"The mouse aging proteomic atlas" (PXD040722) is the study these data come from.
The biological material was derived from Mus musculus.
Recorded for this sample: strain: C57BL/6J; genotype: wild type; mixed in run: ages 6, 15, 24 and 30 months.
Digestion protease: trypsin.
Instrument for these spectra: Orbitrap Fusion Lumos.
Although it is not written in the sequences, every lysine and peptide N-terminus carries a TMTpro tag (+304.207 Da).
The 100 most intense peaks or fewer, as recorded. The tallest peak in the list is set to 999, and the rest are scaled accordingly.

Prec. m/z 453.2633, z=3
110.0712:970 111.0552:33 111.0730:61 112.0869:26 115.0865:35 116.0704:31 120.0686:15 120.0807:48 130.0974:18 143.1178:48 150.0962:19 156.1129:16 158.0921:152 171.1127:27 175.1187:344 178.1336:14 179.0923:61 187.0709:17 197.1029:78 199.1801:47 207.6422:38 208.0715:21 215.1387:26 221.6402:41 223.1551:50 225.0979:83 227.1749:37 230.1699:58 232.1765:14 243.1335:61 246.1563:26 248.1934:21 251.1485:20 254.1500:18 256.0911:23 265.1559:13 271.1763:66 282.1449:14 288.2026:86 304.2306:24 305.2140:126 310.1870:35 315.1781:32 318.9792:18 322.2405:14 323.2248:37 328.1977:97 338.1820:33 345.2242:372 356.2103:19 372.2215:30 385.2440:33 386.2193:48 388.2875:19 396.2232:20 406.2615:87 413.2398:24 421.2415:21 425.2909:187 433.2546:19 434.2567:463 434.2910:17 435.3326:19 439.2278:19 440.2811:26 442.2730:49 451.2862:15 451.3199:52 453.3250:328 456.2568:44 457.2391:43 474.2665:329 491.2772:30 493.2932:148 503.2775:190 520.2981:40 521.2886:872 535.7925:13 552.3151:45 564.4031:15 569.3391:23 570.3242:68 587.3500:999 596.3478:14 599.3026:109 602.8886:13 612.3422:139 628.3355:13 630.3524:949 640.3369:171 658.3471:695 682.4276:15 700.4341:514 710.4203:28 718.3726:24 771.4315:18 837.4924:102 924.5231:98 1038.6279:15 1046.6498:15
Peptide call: ESHILEGLR (confidence 99%)
Chemical formula: C53[13C]7H101N15[15N]2O18
Calculated mass: 1356.7686 Da
Matched intensity: 81%
Backbone bonds with an ion: 8 of 8
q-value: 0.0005
Measured neutral mass: 1356.768 Da
Order not fixed by the main ion series: none
Peaks accounted for: 110.0712 (H immonium), 111.0730 (H immonium iso1), 112.0869 (R-NH3 immonium), 143.1178 (GL-CO internal), 158.0921 (y1-NH3), 171.1127 (GL internal), 175.1187 (y1), 187.0709 (EG internal), 197.1029 (SH-CO internal), 199.1801 (IL-CO internal), 215.1387 (LE-CO internal), 223.1551 (HI-CO internal), 225.0979 (SH internal), 227.1749 (IL internal), 243.1335 (LE internal), 251.1485 (HI internal), 271.1763 (y2-NH3), 288.2026 (y2), 305.2140 (intact tag), 328.1977 (y3-NH3), 338.1820 (SHI internal), 345.2242 (y3), 386.2193 (b4(2+)), 406.2615 (a1), 413.2398 (ILEG internal), 434.2567 (b1), 456.2568 (y4-H2O), 457.2391 (y4-NH3), 474.2665 (y4), 493.2932 (a2), 503.2775 (b2-H2O), 521.2886 (b2), 535.7925 (b7(2+)), 569.3391 (y5-H2O), 570.3242 (y5-NH3), 587.3500 (y5), 630.3524 (a3), 640.3369 (b3-H2O), 658.3471 (b3), 682.4276 (y6-H2O), 700.4341 (y6), 771.4315 (b4), 837.4924 (y7), 924.5231 (y8)